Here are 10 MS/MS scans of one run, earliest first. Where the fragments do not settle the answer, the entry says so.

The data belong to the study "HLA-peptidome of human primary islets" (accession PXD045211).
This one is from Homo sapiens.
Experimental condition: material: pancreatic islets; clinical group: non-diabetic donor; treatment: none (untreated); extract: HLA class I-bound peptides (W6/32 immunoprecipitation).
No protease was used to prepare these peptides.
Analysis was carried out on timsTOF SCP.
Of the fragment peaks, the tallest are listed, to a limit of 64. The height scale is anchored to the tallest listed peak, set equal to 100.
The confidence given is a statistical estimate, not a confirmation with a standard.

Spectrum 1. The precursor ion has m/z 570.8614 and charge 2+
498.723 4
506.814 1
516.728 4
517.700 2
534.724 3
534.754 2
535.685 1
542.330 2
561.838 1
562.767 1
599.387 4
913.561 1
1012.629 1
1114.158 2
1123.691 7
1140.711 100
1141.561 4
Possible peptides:
* KVNTVPLKNK (confidence 0.85)
* KVKKDRGRGP (confidence 0.10)
Another sequence also explains some of the peaks.
Measured neutral mass: 1139.708 Da; Residues whose order the peaks leave open: N3-V5, P6-K10
Peak identities (first sequence): 599.387 y5, 913.561 y8, 1012.629 y9, 506.814 y9^2+, 542.330 b5, 561.838 p-H2O^2+, 1140.711 p

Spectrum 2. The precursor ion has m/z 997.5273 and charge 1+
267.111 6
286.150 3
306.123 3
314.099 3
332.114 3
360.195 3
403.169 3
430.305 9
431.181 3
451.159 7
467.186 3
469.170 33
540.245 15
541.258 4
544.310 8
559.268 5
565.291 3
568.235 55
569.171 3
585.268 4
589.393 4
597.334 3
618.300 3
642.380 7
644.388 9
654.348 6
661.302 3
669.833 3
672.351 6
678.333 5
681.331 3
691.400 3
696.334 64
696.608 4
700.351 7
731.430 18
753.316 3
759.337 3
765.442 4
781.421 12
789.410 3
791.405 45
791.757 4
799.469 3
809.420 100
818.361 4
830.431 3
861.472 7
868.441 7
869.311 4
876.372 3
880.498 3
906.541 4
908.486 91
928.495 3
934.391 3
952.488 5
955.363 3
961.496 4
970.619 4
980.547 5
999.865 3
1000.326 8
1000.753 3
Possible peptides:
* HESDVKIVA (confidence 0.99)
Measured neutral mass: 996.520 Da; Residues whose order the peaks leave open: H1-E2, S3-D4
Peak identities: 430.305 y4, 731.430 y7, 267.111 b2, 469.170 b4, 568.235 b5, 696.334 b6, 809.420 b7, 908.486 b8, 451.159 b4-H2O, 791.405 b7-H2O, 540.245 a5, 781.421 a7, 880.498 a8, 314.099 internal ESD-H2O, 332.114 internal ESD, 431.181 internal ESDV, 541.258 a5 isotope

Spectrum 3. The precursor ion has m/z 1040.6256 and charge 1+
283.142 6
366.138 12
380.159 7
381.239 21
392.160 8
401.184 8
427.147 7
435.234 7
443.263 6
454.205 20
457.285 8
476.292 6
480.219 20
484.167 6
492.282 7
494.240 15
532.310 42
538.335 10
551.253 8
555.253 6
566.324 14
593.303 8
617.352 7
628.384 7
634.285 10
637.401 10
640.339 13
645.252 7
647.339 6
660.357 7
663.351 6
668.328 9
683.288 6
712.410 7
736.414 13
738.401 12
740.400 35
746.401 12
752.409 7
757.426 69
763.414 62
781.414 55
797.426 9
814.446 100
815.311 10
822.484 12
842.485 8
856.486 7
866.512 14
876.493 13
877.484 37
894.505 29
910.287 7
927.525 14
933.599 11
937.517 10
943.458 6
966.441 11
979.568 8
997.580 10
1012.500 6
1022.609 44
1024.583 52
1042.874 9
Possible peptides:
* ILGPQGNTIK (confidence 0.99)
Measured neutral mass: 1039.618 Da; Residues whose order the peaks leave open: N7-T8
Peak identities: 532.310 y5, 660.357 y6, 757.426 y7, 814.446 y8, 927.525 y9, 381.239 b4, 566.324 b6, 781.414 b8, 894.505 b9, 740.400 y7-NH3, 797.426 y8-NH3, 492.282 b5-NH3, 663.351 b7-NH3, 763.414 b8-H2O, 876.493 b9-H2O, 877.484 b9-NH3, 538.335 a6, 866.512 a9, 1022.609 p-H2O, 283.142 internal GPQ, 401.184 internal QGNT

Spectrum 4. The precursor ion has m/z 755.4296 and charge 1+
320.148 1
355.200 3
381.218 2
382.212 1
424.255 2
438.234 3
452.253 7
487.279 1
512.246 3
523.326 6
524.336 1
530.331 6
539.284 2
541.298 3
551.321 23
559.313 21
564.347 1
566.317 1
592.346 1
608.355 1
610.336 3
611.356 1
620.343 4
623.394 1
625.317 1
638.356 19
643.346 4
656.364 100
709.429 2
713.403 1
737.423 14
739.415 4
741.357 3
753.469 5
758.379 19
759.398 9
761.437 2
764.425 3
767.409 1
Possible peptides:
* VPPSGLSV (confidence 0.99)
Measured neutral mass: 754.422 Da; Residues whose order the peaks leave open: P3-S4
Peak identities: 559.313 y6, 656.364 y7, 381.218 b4, 438.234 b5, 551.321 b6, 638.356 b7, 541.298 y6-H2O, 620.343 b7-H2O, 523.326 a6, 737.423 p-H2O, 355.200 internal PSGL, 452.253 internal PPSGL, 539.284 internal PPSGLS, 524.336 a6 isotope

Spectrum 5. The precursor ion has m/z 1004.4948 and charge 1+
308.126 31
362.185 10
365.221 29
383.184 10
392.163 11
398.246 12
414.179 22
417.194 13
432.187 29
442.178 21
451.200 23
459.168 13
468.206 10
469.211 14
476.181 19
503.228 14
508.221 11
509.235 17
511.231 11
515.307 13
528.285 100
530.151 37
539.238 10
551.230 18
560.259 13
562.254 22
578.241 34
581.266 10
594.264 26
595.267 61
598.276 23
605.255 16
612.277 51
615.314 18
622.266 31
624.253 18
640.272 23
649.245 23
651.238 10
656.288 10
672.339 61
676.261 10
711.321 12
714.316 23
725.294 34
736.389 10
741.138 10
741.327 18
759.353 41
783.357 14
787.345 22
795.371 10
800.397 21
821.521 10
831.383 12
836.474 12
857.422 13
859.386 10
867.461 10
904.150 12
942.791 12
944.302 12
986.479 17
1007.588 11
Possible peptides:
* FGQGSYFAK (confidence 0.99)
Measured neutral mass: 1003.488 Da; Residues whose order the peaks leave open: A8-K9
Peak identities: 365.221 y3, 528.285 y4, 615.314 y5, 672.339 y6, 800.397 y7, 857.422 y8, 640.272 b6, 787.345 b7, 622.266 b6-H2O, 612.277 a6, 759.353 a7, 986.479 p-H2O, 308.126 internal GSY, 469.211 internal SYFA

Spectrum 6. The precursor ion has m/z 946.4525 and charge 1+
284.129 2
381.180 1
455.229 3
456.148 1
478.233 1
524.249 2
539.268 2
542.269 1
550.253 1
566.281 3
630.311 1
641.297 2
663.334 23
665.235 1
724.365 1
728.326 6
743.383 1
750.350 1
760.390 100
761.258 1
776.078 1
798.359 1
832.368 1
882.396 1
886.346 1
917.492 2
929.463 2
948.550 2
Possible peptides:
* DAPPPYSSI (confidence 0.99)
Measured neutral mass: 945.445 Da; Residues whose order the peaks leave open: D1-A2, S8-I9
Peak identities: 566.281 y5, 663.334 y6, 760.390 y7, 284.129 b3, 381.180 b4, 478.233 b5, 641.297 b6, 728.326 b7, 455.229 internal PPPY, 542.269 internal PPPYS

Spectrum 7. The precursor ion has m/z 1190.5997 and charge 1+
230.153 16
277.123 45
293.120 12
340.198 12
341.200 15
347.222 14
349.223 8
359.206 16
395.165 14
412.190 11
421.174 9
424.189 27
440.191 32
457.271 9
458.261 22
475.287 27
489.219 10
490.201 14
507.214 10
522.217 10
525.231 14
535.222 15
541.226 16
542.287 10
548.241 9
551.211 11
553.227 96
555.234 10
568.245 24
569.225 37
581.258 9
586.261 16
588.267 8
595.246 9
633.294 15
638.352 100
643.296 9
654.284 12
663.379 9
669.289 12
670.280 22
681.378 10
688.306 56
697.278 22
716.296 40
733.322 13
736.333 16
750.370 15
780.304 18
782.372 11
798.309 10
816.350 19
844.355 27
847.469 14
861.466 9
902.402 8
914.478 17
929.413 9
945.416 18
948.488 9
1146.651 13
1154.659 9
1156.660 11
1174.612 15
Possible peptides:
* FEFEYQTKV (confidence 0.90)
Measured neutral mass: 1189.592 Da; Residues whose order the peaks leave open: F1-E2, K8-V9
Peak identities: 347.222 y3, 475.287 y4, 638.352 y5, 914.478 y7, 277.123 b2, 424.189 b3, 553.227 b4, 716.296 b5, 844.355 b6, 945.416 b7, 457.271 y4-H2O, 458.261 y4-NH3, 750.370 y6-NH3, 535.222 b4-H2O, 525.231 a4, 688.306 a5, 816.350 a6, 421.174 internal EYQ, 522.217 internal EYQT, 568.245 internal FEYQ, 569.225 internal EFEY

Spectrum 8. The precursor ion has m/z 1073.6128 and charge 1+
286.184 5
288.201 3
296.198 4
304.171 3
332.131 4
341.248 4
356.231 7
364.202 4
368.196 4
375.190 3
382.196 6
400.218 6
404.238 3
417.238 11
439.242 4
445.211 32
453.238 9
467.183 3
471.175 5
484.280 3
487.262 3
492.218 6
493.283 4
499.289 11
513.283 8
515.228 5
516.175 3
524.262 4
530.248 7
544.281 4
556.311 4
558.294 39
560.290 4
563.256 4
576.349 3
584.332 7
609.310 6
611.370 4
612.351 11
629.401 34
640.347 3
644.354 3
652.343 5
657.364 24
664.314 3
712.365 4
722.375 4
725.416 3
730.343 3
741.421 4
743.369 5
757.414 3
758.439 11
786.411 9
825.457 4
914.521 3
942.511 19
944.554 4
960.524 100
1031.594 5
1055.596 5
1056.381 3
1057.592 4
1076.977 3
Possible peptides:
* AMIELVERL (confidence 0.98)
Measured neutral mass: 1072.606 Da; Residues whose order the peaks leave open: A1-I3
Peak identities: 288.201 y2, 417.238 y3, 629.401 y5, 758.439 y6, 445.211 b4, 558.294 b5, 657.364 b6, 786.411 b7, 942.511 b8, 499.289 y4-NH3, 611.370 y5-H2O, 741.421 y6-NH3, 914.521 a8, 1055.596 p-H2O, 487.262 internal MIEL

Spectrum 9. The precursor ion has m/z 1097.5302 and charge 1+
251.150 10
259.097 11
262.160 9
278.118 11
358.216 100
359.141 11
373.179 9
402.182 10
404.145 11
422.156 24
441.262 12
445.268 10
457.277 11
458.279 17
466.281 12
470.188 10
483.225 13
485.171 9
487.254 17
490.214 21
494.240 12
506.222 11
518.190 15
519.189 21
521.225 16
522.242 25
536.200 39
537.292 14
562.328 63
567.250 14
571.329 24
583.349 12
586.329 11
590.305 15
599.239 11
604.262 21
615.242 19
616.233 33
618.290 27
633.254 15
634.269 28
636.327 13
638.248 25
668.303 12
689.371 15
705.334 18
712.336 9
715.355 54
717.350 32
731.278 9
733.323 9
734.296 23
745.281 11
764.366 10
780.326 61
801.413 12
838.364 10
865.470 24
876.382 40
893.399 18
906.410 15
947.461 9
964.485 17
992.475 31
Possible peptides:
* EEYNPFLVS (confidence 0.99)
Measured neutral mass: 1096.523 Da; Residues whose order the peaks leave open: none
Peak identities: 562.328 y5, 259.097 b2, 422.156 b3, 536.200 b4, 633.254 b5, 780.326 b6, 893.399 b7, 992.475 b8, 518.190 b4-H2O, 615.242 b5-H2O, 616.233 b5-NH3, 876.382 b7-NH3, 964.485 a8, 358.216 internal PFL, 457.277 internal PFLV, 522.242 internal YNPF

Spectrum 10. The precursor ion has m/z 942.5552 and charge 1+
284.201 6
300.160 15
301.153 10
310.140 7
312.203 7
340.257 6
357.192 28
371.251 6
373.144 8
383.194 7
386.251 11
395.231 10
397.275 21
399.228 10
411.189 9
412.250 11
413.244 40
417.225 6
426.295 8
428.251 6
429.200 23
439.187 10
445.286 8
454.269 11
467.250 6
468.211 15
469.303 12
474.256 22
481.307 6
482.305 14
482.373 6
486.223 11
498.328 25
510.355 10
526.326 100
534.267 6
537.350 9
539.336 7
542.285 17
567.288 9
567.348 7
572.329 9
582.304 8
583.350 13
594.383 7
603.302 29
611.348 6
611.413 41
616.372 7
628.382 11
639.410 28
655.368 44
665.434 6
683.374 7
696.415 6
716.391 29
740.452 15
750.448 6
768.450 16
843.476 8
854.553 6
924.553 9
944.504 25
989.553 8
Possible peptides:
* LLLEGLEGV (confidence 0.70)
* LLLEIGEVG (confidence 0.25)
Another sequence also explains some of the peaks.
Measured neutral mass: 941.548 Da
Peak identities (first sequence): 474.256 y5, 603.302 y6, 716.391 y7, 340.257 b3, 469.303 b4, 526.326 b5, 639.410 b6, 768.450 b7, 399.228 y4-H2O, 750.448 b7-H2O, 498.328 a5, 611.413 a6, 740.452 a7, 924.553 p-H2O, 300.160 internal LEG, 413.244 internal LLEG, 429.200 internal EGLE